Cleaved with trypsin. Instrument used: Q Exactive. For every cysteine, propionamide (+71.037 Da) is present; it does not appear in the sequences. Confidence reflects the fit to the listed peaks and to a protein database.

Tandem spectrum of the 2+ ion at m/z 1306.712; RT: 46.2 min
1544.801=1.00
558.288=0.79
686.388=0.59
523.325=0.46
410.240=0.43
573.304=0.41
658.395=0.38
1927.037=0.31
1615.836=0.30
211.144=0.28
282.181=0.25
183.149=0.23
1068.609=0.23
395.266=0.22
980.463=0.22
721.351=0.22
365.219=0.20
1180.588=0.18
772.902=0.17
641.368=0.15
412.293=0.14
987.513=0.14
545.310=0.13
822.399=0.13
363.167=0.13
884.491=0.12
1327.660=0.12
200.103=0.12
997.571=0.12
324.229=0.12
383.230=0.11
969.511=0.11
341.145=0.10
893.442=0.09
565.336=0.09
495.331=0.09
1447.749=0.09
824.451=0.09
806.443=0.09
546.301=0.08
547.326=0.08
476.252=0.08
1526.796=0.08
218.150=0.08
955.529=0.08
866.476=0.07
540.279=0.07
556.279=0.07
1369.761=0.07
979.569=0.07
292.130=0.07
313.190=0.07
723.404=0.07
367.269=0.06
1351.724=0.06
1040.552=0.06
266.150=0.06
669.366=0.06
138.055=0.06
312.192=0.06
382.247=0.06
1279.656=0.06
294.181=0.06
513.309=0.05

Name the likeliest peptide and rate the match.
LPIAQYPTIAPPAVSISATYPGADAK, probability 99%

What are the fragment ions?
183.149 -> a2 | 200.103 -> int. AQ | 211.144 -> b2 | 218.150 -> y2 | 266.150 -> int. APP | 282.181 -> int. PIA | 292.130 -> int. QY | 294.181 -> int. PTI-H2O | 312.192 -> int. PTI | 313.190 -> int. IAQ | 324.229 -> b3 | 341.145 -> int. PGAD | 363.167 -> int. AQY | 365.219 -> int. PPAV | 367.269 -> a4 | 383.230 -> int. PTIA | 395.266 -> b4 | 410.240 -> int. PIAQ | 476.252 -> int. IAQY | 495.331 -> a5 | 523.325 -> b5 | 540.279 -> y6-H2O | 558.288 -> y6 | 565.336 -> int. PPAVSI | 573.304 -> int. PIAQY | 658.395 -> a6 | 669.366 -> b6-NH3 | 686.388 -> b6 | 721.351 -> y7 | 772.902 -> y16^2+ | 822.399 -> y8 | 866.476 -> b8-H2O | 884.491 -> b8 | 893.442 -> y9 | 979.569 -> b9-H2O | 980.463 -> y10 | 997.571 -> b9 | 1068.609 -> b10 | 1180.588 -> y12 | 1279.656 -> y13 | 1447.749 -> y15 | 1526.796 -> y16-H2O | 1544.801 -> y16 | 1615.836 -> y17 | 1927.037 -> y20